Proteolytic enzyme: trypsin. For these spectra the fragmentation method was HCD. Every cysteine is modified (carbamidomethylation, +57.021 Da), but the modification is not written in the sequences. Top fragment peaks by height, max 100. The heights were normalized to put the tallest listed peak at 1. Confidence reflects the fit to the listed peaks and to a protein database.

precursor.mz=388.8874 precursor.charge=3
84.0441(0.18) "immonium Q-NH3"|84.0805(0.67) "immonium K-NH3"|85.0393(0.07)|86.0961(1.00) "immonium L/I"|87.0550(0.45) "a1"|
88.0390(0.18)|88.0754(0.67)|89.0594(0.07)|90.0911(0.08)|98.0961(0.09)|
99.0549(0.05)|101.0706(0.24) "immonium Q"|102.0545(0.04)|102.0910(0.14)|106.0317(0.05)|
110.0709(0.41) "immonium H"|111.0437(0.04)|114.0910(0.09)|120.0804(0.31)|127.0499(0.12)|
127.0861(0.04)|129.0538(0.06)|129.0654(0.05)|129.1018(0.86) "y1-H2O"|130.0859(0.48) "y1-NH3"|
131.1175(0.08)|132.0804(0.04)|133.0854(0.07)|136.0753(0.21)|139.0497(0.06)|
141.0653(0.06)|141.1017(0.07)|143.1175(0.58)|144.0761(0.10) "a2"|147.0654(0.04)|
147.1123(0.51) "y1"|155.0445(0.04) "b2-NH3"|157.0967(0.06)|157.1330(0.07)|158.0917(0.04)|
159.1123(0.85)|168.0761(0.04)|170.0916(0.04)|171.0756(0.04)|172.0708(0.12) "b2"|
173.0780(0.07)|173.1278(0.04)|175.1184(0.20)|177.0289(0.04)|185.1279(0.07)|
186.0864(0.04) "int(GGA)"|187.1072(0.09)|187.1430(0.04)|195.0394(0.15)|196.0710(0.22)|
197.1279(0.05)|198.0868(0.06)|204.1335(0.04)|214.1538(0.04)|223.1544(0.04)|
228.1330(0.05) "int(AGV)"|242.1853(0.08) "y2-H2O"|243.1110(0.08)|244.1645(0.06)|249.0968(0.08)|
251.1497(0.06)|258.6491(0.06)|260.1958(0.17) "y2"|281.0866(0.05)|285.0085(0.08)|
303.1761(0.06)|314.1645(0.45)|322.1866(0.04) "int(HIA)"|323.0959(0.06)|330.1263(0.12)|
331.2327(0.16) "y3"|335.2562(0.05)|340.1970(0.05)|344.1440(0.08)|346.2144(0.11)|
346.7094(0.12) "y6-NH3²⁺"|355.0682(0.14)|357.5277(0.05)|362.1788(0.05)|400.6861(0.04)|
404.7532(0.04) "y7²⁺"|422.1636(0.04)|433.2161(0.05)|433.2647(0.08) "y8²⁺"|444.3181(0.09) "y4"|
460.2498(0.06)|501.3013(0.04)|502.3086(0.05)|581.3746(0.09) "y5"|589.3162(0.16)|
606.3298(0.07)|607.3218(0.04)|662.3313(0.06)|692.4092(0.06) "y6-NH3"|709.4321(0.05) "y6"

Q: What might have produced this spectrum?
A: {"NGGAGVQHIALK": "99%"}

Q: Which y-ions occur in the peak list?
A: y1, y2, y3, y4, y5, y6, y7 and y8.

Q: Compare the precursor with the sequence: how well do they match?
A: Taking 388.8876 as the calculated m/z, the error equals -0.6 ppm.

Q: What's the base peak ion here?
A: It is immonium L/I at m/z 86.0961: the immonium ion of leucine or isoleucine.

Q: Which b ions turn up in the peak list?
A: b2.